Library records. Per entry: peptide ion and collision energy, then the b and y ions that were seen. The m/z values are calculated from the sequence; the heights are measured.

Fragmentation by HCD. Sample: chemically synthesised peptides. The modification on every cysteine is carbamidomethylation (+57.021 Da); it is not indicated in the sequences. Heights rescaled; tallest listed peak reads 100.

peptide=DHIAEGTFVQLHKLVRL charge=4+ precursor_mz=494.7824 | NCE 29
• x=132.102 y=21 y1
• x=253.093 y=28 b2
• x=283.632 y=2 b5^2
• x=288.203 y=2 y2
• x=312.143 y=2 b6^2
• x=314.729 y=5 y5^2
• x=362.667 y=4 b7^2
• x=366.177 y=23 b3
• x=369.245 y=8 y9^3
• x=383.258 y=11 y6^2
• x=387.271 y=5 y3
• x=418.268 y=20 y10^3
• x=437.214 y=21 b4
• x=439.800 y=12 y7^2
• x=451.950 y=4 y11^3
• x=470.958 y=3 y12^3
• x=500.355 y=10 y4
• x=503.830 y=34 y8^2
• x=553.364 y=100 y9^2
• x=566.257 y=13 b5
• x=623.278 y=20 b6
• x=626.898 y=85 y10^2
• x=677.422 y=9 y11^2
• x=705.933 y=12 y12^2
• x=724.326 y=12 b7
• x=765.509 y=9 y6
• x=770.454 y=2 y13^2
• x=805.972 y=2 y14^2
• x=871.394 y=3 b8
• x=878.593 y=4 y7
• x=1006.652 y=1 y8

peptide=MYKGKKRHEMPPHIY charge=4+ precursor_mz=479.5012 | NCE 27
• x=182.081 y=27 y1
• x=295.165 y=12 y2
• x=313.668 y=8 y5^2
• x=386.878 y=2 b9^3
• x=430.558 y=30 b10^3
• x=462.909 y=15 b11^3
• x=479.259 y=100 y11^3
• x=495.260 y=12 b12^3
• x=515.292 y=2 b8^2
• x=529.277 y=5 y4
• x=540.947 y=62 b13^3
• x=578.641 y=10 b14^3
• x=579.814 y=8 b9^2
• x=595.319 y=62 y14^3
• x=626.330 y=20 y5
• x=645.334 y=10 b10^2
• x=654.338 y=5 y10^2
• x=742.387 y=8 b12^2
• x=746.896 y=2 y12^2
• x=810.916 y=5 b13^2

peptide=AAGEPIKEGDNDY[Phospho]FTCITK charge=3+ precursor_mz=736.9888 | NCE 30
• x=143.081 y=26 b2
• x=147.113 y=10 y1
• x=200.103 y=23 b3
• x=248.160 y=16 y2
• x=329.146 y=16 b4
• x=361.245 y=4 y3
• x=385.199 y=3 y6^2
• x=521.275 y=10 y4
• x=564.228 y=3 y8^2
• x=622.323 y=11 y5
• x=769.391 y=17 y6
• x=835.842 y=33 y13^2
• x=940.910 y=100 y15^2
• x=1012.421 y=13 y7
• x=1033.943 y=19 y17^2
• x=1069.461 y=3 y18^2
• x=1127.448 y=4 y8
• x=1241.491 y=4 y9
• x=1413.539 y=9 y11
• x=1542.582 y=3 y12

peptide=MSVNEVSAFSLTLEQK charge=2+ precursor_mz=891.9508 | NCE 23
• x=147.113 y=3 y1
• x=219.080 y=5 b2
• x=275.171 y=7 y2
• x=318.148 y=3 b3
• x=404.214 y=10 y3
• x=432.191 y=7 b4
• x=517.298 y=9 y4
• x=561.234 y=19 b5
• x=618.346 y=16 y5
• x=660.302 y=15 b6
• x=731.430 y=8 y6
• x=733.380 y=3 y13^2
• x=747.334 y=4 b7
• x=782.914 y=7 y14^2
• x=818.462 y=26 y7
• x=826.430 y=2 y15^2
• x=965.530 y=34 y8
• x=1036.567 y=27 y9
• x=1052.472 y=1 b10
• x=1123.599 y=100 y10
• x=1165.556 y=1 b11
• x=1222.668 y=41 y11
• x=1266.604 y=2 b12
• x=1351.710 y=13 y12
• x=1379.688 y=1 b13
• x=1465.753 y=19 y13
• x=1508.730 y=2 b14
• x=1564.822 y=2 y14

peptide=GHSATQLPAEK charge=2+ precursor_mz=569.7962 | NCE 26
• x=147.113 y=9 y1
• x=195.088 y=100 b2
• x=276.155 y=7 y2
• x=282.120 y=20 b3
• x=353.157 y=7 b4
• x=444.245 y=46 y4
• x=454.204 y=7 b5
• x=541.285 y=11 y10^2
• x=557.329 y=9 y5
• x=582.263 y=7 b6
• x=685.388 y=7 y6
• x=695.347 y=24 b7
• x=786.436 y=20 y7
• x=857.473 y=33 y8
• x=863.437 y=4 b9
• x=944.505 y=98 y9
• x=992.480 y=9 b10

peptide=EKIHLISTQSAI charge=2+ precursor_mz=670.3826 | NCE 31
• x=132.102 y=88 y1
• x=203.139 y=68 y2
• x=258.145 y=14 b2
• x=290.171 y=24 y3
• x=371.229 y=16 b3
• x=418.230 y=17 y4
• x=508.288 y=62 b4
• x=525.801 y=40 b9^2
• x=569.317 y=86 b10^2
• x=604.835 y=34 b11^2
• x=621.372 y=69 b5
• x=734.456 y=100 b6
• x=821.488 y=29 b7
• x=922.536 y=36 b8
• x=969.536 y=15 y9
• x=1050.594 y=58 b9
• x=1208.663 y=27 b11

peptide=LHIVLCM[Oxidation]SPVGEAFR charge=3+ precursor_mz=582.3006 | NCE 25
• x=175.119 y=2 y1
• x=251.150 y=17 b2
• x=322.187 y=3 y2
• x=364.234 y=11 b3
• x=368.712 y=9 b6^2
• x=388.208 y=57 y7^2
• x=393.224 y=7 y3
• x=431.725 y=10 y8^2
• x=442.230 y=18 b7^2
• x=463.303 y=13 b4
• x=485.746 y=20 b8^2
• x=505.242 y=1 y9^2
• x=522.267 y=6 y4
• x=534.272 y=5 b9^2
• x=576.387 y=20 b5
• x=579.289 y=70 y5
• x=583.807 y=4 b10^2
• x=585.258 y=7 y10^2
• x=612.317 y=2 b11^2
• x=641.800 y=4 y11^2
• x=678.357 y=19 y6
• x=736.417 y=20 b6
• x=747.876 y=3 y13^2
• x=775.410 y=100 y7
• x=862.442 y=26 y8
• x=883.453 y=13 b7
• x=970.485 y=29 b8
• x=1009.477 y=5 y9

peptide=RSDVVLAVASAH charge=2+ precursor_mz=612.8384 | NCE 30
• x=156.077 y=100 y1
• x=227.114 y=22 y2
• x=314.146 y=18 y3
• x=335.698 y=4 b6^2
• x=359.167 y=11 b3
• x=371.216 y=15 b7^2
• x=385.183 y=16 y4
• x=420.751 y=17 b8^2
• x=456.269 y=8 b9^2
• x=458.236 y=3 b4
• x=484.251 y=6 y5
• x=491.272 y=2 y10^2
• x=499.785 y=2 b10^2
• x=555.289 y=4 y6
• x=557.304 y=5 b5
• x=668.373 y=3 y7
• x=670.388 y=8 b6
• x=741.425 y=20 b7
• x=767.441 y=1 y8
• x=840.494 y=16 b8
• x=866.509 y=3 y9
• x=911.531 y=13 b9
• x=981.536 y=3 y10
• x=998.563 y=15 b10
• x=1069.600 y=42 b11

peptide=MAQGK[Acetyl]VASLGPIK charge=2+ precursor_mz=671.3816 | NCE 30
• x=147.113 y=10 y1
• x=203.085 y=21 b2
• x=260.197 y=1 y2
• x=331.143 y=19 b3
• x=357.250 y=14 y3
• x=388.165 y=6 b4
• x=414.271 y=34 y4
• x=477.803 y=3 y9^2
• x=527.355 y=12 y5
• x=558.270 y=11 b5
• x=570.343 y=20 y11^2
• x=605.861 y=10 y12^2
• x=614.387 y=36 y6
• x=657.339 y=5 b6
• x=685.424 y=74 y7
• x=728.376 y=2 b7
• x=784.493 y=73 y8
• x=954.598 y=20 y9
• x=1011.620 y=100 y10
• x=1139.678 y=18 y11
• x=1210.715 y=8 y12

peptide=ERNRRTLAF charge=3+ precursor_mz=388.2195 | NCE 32
• x=166.086 y=100 y1
• x=237.123 y=16 y2
• x=356.702 y=4 b5^2
• x=439.254 y=8 y7^2
• x=463.768 y=16 b7^2
• x=499.286 y=12 b8^2

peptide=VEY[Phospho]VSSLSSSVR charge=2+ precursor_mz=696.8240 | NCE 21
• x=175.119 y=11 y1
• x=229.118 y=50 b2
• x=274.187 y=4 y2
• x=361.219 y=9 y3
• x=448.251 y=22 y4
• x=472.148 y=71 b3
• x=535.283 y=75 y5
• x=571.216 y=62 b4
• x=582.768 y=10 y10^2
• x=647.290 y=35 y11^2
• x=648.367 y=26 y6
• x=658.248 y=21 b5
• x=735.400 y=44 y7
• x=745.280 y=8 b6
• x=822.432 y=100 y8
• x=858.365 y=19 b7
• x=921.500 y=45 y9
• x=945.396 y=7 b8
• x=1164.530 y=70 y10
• x=1218.529 y=2 b11
• x=1293.572 y=2 y11